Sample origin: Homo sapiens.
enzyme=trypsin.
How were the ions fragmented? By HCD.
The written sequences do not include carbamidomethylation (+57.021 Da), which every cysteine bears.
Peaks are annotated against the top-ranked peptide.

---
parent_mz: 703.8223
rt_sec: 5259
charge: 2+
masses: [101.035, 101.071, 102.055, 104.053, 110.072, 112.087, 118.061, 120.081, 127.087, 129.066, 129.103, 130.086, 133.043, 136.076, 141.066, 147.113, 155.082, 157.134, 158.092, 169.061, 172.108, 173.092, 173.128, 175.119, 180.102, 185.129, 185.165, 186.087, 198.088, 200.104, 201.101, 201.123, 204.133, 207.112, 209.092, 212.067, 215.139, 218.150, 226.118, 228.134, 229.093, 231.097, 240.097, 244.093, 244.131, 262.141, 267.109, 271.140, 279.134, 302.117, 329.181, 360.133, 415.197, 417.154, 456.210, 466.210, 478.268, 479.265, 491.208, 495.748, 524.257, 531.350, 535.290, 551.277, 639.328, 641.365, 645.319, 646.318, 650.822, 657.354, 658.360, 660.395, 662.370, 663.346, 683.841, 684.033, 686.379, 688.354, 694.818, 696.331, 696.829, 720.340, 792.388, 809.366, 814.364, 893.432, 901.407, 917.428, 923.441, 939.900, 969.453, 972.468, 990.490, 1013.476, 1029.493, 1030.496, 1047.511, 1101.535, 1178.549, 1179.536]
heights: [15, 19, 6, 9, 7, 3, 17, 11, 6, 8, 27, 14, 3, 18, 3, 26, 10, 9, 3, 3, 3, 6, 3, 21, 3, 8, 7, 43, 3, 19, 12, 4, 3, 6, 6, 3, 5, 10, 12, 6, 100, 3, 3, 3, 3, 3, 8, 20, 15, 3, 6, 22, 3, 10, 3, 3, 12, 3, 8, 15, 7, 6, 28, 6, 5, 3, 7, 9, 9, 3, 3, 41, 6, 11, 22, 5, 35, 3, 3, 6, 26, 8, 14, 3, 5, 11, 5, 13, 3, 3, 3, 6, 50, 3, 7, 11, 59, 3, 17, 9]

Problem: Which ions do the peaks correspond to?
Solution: 101.04 [b1+], 101.07 [immonium Q], 102.06 [immonium E], 104.05 [immonium M], 127.09 [GP-CO internal], 129.10 [y1-H2O+], 130.09 [y1-NH3+], 136.08 [immonium Y], 147.11 [y1+], 155.08 [GP internal], 158.09 [QG-CO internal], 186.09 [QG internal], 201.10 [a2+], 201.12 [y2-NH3+], 212.07 [b2-NH3+], 218.15 [y2+], 229.09 [b2+], 231.10 [TE internal], 360.13 [b3+], 417.15 [b4+], 456.21 [PTEQ internal], 478.27 [y4+], 495.75 [y9++], 524.26 [y10++], 535.29 [y5+], 646.32 [y6-NH3+], 663.35 [y6+], 694.82 [precursor-H2O++], 792.39 [y7+], 893.43 [y8+], 972.47 [y9-H2O+], 990.49 [y9+], 1029.49 [y10-H2O+], 1030.50 [y10-NH3+], 1047.51 [y10+], 1178.55 [y11+]

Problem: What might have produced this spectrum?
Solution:
* [Carbamyl]-GQMGPTEQGPYAK (prob. 99%)

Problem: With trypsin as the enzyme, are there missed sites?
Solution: No site was missed.